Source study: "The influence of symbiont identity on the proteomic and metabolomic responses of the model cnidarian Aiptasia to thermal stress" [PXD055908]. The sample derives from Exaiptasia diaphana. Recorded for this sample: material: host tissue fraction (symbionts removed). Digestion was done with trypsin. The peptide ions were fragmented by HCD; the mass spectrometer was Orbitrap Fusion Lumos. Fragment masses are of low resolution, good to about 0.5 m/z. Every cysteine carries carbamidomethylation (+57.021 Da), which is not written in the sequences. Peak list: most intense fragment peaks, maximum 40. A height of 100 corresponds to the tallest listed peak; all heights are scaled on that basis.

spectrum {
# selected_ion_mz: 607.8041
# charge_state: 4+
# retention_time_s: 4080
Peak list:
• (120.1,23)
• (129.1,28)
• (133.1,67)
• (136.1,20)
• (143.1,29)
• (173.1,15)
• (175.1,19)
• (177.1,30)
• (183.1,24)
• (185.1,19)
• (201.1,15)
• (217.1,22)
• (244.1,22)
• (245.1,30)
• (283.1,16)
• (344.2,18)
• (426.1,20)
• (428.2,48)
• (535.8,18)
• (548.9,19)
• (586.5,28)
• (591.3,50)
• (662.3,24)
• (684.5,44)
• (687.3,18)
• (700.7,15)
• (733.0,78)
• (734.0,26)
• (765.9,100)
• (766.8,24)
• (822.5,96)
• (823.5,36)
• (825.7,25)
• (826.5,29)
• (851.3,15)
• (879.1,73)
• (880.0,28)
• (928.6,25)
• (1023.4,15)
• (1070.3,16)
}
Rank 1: EAGADEVILYSEKDFVEETKR
Conf.: 0.99
Close rivals: none
PTMs: none
Chemical formula: C106H166N26O39
Monoisotopic mass: 2427.1805 Da
Precursor mass error: +2.8 ppm
Explained intensity: 44%
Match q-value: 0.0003
From protein: Enoyl reductase (ER) domain-containing protein (A0A913XCW5)
Order not shown by the fragments: E1-A2, G3-E6, S11-K13, D14-V16, E17-K20
Interpreted peaks: 120.1 -> imm(F), 136.1 -> imm(Y), 173.1 -> a2, 175.1 -> y1, 183.1 -> b2-H2O, 201.1 -> b2, 426.1 -> b5-H2O, 548.9 -> y13(3+), 586.5 -> y14(3+), 662.3 -> y5, 684.5 -> y11(2+), 765.9 -> y12(2+), 822.5 -> y13(2+), 879.1 -> y14(2+), 928.6 -> y15(2+), 1023.4 -> y8